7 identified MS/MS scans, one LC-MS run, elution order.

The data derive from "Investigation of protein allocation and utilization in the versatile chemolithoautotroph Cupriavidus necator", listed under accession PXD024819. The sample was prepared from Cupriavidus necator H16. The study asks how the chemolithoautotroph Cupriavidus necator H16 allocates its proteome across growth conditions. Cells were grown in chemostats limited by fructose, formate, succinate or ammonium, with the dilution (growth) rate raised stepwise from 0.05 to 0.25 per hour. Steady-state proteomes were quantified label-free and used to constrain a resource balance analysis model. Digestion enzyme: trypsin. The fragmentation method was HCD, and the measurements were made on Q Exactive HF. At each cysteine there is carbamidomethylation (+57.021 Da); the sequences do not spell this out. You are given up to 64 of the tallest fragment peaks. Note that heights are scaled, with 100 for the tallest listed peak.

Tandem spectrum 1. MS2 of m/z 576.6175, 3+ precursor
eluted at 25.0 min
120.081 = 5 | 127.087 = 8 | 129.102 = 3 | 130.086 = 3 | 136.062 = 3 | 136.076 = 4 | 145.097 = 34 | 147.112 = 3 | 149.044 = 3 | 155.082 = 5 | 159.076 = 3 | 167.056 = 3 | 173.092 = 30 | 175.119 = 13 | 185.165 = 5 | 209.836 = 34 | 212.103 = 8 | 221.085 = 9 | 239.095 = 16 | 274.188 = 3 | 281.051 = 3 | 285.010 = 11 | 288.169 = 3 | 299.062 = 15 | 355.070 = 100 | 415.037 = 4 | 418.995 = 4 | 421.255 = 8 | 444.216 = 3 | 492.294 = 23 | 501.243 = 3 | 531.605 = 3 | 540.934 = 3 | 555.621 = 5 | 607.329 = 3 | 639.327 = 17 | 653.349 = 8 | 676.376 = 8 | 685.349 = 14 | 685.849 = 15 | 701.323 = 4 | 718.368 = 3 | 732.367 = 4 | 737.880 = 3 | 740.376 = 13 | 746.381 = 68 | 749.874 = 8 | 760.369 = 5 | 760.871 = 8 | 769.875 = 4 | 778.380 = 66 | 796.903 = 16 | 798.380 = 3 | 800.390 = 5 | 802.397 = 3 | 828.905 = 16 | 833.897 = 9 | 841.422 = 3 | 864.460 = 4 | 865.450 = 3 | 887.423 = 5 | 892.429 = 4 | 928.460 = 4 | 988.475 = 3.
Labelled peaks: 175.119 = y1, 274.188 = y2, 421.255 = y3, 492.294 = y4, 639.327 = y5, 740.376 = y6, 841.422 = y7, 928.460 = y8, 685.349 = y12(2+), 749.874 = y13(2+), 778.380 = y14(2+), 828.905 = y15(2+), 173.092 = b2, 701.323 = b7, 800.390 = b8, 887.423 = b9, 444.216 = b9(2+), 988.475 = b10, 676.376 = y6-CH4SO, 864.460 = y8-CH4SO, 653.349 = y12-CH4SO(2+), 746.381 = y14-CH4SO(2+), 769.875 = y14-NH3(2+), 796.903 = y15-CH4SO(2+), 155.082 = b2-H2O, 212.103 = b3-H2O, 145.097 = a2, 159.076 = int(TG), 120.081 = F immonium, 685.849 = y12(2+) iso1
Leading candidate: ATGEGREVSTTM[+15.9949]AFVR 99%

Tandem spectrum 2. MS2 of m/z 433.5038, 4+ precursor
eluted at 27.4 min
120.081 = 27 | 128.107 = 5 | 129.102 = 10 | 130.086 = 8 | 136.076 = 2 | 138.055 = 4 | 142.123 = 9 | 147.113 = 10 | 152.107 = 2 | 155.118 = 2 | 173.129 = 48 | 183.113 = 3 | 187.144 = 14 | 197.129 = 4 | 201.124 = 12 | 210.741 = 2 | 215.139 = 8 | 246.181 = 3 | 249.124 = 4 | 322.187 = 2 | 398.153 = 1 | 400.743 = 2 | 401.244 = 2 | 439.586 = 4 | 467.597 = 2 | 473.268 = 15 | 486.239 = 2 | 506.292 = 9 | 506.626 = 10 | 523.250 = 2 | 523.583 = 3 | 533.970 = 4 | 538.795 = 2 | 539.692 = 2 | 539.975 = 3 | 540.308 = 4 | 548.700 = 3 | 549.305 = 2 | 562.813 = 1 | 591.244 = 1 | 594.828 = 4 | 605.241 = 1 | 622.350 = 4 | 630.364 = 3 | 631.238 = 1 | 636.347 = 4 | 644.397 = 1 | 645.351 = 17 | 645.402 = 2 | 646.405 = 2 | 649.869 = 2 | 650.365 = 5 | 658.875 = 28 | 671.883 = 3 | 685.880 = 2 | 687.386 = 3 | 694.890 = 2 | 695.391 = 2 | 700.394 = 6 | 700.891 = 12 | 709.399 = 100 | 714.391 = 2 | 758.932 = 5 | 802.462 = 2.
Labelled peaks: 147.113 = y1, 549.305 = y5, 802.462 = y7, 630.364 = y11(2+), 658.875 = y12(2+), 439.586 = y12(3+), 709.399 = y13(2+), 473.268 = y13(3+), 758.932 = y14(2+), 506.292 = y14(3+), 539.975 = y15(3+), 215.139 = b2, 129.102 = y1-H2O, 130.086 = y1-NH3, 649.869 = y12-H2O(2+), 650.365 = y12-NH3(2+), 700.394 = y13-H2O(2+), 700.891 = y13-NH3(2+), 197.129 = b2-H2O, 187.144 = a2, 173.129 = int(TV-CO), 183.113 = int(TV-H2O), 201.124 = int(TV), 120.081 = F immonium, 506.626 = y14(3+) iso1, 540.308 = y15(3+) iso1
Leading candidate: ITVTGSTLRPRPASFK 99%

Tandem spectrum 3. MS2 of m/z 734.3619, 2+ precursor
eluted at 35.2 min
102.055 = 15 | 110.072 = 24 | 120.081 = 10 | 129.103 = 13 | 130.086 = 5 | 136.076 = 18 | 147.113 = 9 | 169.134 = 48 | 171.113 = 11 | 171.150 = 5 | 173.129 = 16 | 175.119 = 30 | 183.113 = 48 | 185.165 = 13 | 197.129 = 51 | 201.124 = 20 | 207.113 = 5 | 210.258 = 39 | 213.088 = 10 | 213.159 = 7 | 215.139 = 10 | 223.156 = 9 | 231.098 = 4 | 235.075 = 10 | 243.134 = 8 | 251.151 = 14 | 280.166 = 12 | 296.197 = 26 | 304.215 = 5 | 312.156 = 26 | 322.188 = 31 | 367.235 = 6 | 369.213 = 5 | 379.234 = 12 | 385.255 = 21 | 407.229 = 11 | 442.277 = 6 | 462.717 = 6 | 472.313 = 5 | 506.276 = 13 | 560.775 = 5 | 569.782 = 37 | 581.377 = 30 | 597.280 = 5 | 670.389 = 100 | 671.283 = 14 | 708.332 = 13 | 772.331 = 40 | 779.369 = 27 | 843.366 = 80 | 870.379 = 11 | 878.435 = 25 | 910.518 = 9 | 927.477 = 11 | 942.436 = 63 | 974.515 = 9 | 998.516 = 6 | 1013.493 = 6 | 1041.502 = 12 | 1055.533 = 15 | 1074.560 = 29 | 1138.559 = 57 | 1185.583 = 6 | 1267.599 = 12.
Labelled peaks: 175.119 = y1, 322.188 = y2, 671.283 = y5, 772.331 = y6, 843.366 = y7, 942.436 = y8, 1041.502 = y9, 1138.559 = y10, 569.782 = y10(2+), 1267.599 = y11, 201.124 = b2, 708.332 = y6-CH4SO, 779.369 = y7-CH4SO, 878.435 = y8-CH4SO, 462.717 = y8-H2O(2+), 1074.560 = y10-CH4SO, 560.775 = y10-H2O(2+), 183.113 = b2-H2O, 312.156 = b3-H2O, 1013.493 = b10-H2O, 173.129 = a2, 169.134 = int(PV-CO), 171.113 = int(VA), 197.129 = int(PV), 213.088 = int(TE-H2O), 231.098 = int(TE), 235.075 = int(SM[+15.9949]), 296.197 = int(PVV), 367.235 = int(PVVA), 102.055 = E immonium, 120.081 = F immonium
Leading candidate: VTEPVVATSM[+15.9949]DFR 99%

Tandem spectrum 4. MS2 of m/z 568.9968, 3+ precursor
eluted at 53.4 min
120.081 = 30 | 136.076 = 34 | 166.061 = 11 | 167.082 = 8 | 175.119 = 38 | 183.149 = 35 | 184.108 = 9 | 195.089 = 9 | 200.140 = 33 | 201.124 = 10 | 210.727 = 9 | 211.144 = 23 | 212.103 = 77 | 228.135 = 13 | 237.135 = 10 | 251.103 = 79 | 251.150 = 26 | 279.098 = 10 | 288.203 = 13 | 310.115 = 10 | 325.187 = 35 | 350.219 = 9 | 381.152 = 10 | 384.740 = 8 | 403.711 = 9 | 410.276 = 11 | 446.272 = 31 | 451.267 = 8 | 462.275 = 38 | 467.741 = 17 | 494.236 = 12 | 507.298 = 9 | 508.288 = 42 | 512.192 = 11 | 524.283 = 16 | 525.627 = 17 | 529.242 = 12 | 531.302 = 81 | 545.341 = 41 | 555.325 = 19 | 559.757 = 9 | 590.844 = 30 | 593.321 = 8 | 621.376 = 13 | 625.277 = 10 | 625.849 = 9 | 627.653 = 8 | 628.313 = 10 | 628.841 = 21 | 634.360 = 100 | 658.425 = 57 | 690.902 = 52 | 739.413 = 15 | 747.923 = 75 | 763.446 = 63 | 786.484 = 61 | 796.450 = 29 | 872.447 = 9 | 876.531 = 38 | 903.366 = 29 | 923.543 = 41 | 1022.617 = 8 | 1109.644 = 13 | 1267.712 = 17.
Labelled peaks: 175.119 = y1, 288.203 = y2, 446.272 = y4, 545.341 = y5, 658.425 = y6, 786.484 = y7, 923.543 = y8, 462.275 = y8(2+), 1022.617 = y9, 1109.644 = y10, 555.325 = y10(2+), 590.844 = y11(2+), 1267.712 = y12, 634.360 = y12(2+), 690.902 = y13(2+), 747.923 = y14(2+), 796.450 = y15(2+), 531.302 = y15(3+), 211.144 = b2, 325.187 = b3, 524.283 = b10(2+), 384.740 = y7-H2O(2+), 625.849 = y12-NH3(2+), 739.413 = y14-NH3(2+), 507.298 = b5-H2O, 183.149 = a2, 184.108 = int(PN-CO), 200.140 = int(NI-CO), 201.124 = int(IS), 212.103 = int(PN), 228.135 = int(NI), 237.135 = int(VH)
Leading candidate: LPNISASVHQLVSAIR 99%

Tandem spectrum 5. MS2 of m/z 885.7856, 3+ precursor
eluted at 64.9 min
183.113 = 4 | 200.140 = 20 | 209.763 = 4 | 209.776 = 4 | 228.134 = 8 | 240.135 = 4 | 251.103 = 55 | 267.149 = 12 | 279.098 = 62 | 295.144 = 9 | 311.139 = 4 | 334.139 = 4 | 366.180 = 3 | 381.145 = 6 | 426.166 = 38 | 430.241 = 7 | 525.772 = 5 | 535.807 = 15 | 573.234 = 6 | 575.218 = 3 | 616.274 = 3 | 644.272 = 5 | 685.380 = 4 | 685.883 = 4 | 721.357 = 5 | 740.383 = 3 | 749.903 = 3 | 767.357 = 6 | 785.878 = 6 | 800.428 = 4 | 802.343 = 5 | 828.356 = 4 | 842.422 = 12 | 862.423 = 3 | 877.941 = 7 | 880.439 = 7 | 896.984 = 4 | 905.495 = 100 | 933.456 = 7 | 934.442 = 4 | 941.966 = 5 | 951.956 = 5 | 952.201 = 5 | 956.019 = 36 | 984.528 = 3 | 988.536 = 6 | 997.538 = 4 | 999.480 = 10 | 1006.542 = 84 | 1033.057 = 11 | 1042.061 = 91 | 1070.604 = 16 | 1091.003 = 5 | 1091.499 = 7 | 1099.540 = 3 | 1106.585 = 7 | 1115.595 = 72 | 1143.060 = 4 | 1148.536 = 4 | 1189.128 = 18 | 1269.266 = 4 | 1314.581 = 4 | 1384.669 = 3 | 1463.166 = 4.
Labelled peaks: 430.241 = y4, 1070.604 = y10, 535.807 = y10(2+), 685.380 = y13(2+), 749.903 = y14(2+), 800.428 = y15(2+), 905.495 = y17(2+), 956.019 = y18(2+), 1006.542 = y19(2+), 1042.061 = y20(2+), 1115.595 = y21(2+), 1189.128 = y22(2+), 279.098 = b2, 426.166 = b3, 573.234 = b4, 644.272 = b5, 896.984 = y17-NH3(2+), 997.538 = y19-H2O(2+), 1033.057 = y20-H2O(2+), 1106.585 = y21-H2O(2+), 828.356 = b7-H2O, 251.103 = a2, 616.274 = a5, 200.140 = int(LN-CO), 228.134 = int(LN), 267.149 = int(FF-CO), 295.144 = int(FF), 311.139 = int(YF), 366.180 = int(FFA), 685.883 = y13(2+) iso1
Leading candidate: DYFFATTPITEIADLNLGSRPASR 90%

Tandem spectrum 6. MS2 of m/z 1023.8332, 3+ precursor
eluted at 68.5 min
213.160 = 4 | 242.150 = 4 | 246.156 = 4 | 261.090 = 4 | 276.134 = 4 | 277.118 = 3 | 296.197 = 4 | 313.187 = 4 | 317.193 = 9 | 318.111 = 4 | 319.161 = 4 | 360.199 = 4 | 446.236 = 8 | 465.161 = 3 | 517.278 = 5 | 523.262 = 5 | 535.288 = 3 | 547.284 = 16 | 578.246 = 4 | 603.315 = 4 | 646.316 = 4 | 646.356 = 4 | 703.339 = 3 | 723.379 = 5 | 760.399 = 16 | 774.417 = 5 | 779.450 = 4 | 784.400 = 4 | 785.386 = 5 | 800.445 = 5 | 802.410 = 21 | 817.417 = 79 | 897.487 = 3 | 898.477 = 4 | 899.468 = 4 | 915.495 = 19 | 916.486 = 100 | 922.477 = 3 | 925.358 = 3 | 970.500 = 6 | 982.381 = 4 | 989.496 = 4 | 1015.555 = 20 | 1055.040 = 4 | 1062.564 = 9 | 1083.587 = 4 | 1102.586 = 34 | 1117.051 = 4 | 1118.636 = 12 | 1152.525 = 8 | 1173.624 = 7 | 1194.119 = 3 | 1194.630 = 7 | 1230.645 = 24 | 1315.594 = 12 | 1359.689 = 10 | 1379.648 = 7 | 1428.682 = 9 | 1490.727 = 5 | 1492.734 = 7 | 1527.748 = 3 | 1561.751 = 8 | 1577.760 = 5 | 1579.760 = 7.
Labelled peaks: 246.156 = y2, 317.193 = y3, 446.236 = y4, 547.284 = y5, 646.356 = y6, 760.399 = y7, 817.417 = y8, 916.486 = y9, 1015.555 = y10, 1102.586 = y11, 1173.624 = y12, 1230.645 = y13, 1359.689 = y14, 1490.727 = y15, 1577.760 = y16, 313.187 = b3, 517.278 = b5, 646.316 = b6, 703.339 = b7, 802.410 = b8, 915.495 = b9, 1062.564 = b10, 1379.648 = b13, 1492.734 = b14, 1579.760 = b15, 899.468 = y9-NH3, 784.400 = b8-H2O, 785.386 = b8-NH3, 897.487 = b9-H2O, 898.477 = b9-NH3, 1561.751 = b15-H2O, 774.417 = a8, 213.160 = int(VI), 242.150 = int(QL), 261.090 = int(ME), 277.118 = int(FE), 318.111 = int(MEG), 465.161 = int(FSDD)
Leading candidate: AQLGFEGVIFSDDLSMEGASVVGNVTEAAR 99%

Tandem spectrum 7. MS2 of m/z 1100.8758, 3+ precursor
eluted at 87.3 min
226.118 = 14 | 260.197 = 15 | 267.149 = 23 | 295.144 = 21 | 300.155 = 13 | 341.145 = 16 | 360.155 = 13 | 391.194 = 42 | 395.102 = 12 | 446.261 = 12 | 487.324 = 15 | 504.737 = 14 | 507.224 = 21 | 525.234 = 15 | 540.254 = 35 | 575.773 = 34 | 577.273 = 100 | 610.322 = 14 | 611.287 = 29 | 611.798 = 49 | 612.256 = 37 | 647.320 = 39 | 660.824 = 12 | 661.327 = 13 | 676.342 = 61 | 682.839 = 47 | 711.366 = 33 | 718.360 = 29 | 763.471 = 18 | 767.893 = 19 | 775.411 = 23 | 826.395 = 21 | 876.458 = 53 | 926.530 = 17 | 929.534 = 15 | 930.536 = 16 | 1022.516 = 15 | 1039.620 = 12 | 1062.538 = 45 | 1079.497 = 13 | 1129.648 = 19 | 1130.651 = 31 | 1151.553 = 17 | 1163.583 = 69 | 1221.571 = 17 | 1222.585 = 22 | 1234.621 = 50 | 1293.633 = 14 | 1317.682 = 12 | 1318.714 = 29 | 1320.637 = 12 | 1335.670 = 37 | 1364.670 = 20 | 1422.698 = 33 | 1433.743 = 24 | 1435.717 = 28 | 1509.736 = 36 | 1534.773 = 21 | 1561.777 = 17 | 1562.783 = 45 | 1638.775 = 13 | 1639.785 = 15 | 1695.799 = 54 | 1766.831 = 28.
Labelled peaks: 391.194 = y3, 577.273 = y4, 676.342 = y5, 775.411 = y6, 876.458 = y7, 1062.538 = y8, 1163.583 = y9, 1234.621 = y10, 1335.670 = y11, 1422.698 = y12, 1509.736 = y13, 1638.775 = y14, 1695.799 = y15, 1766.831 = y16, 711.366 = b7, 826.395 = b8, 1022.516 = b10, 1151.553 = b11, 1222.585 = b12, 1293.633 = b13, 1364.670 = b14, 1435.717 = b15, 1534.773 = b16, 226.118 = int(PQ), 300.155 = int(VEA), 341.145 = int(PQD), 1639.785 = y14 iso1
Leading candidate: ITPQDGVDPVEAAAAVAGESSTATWTVVWTDR 99%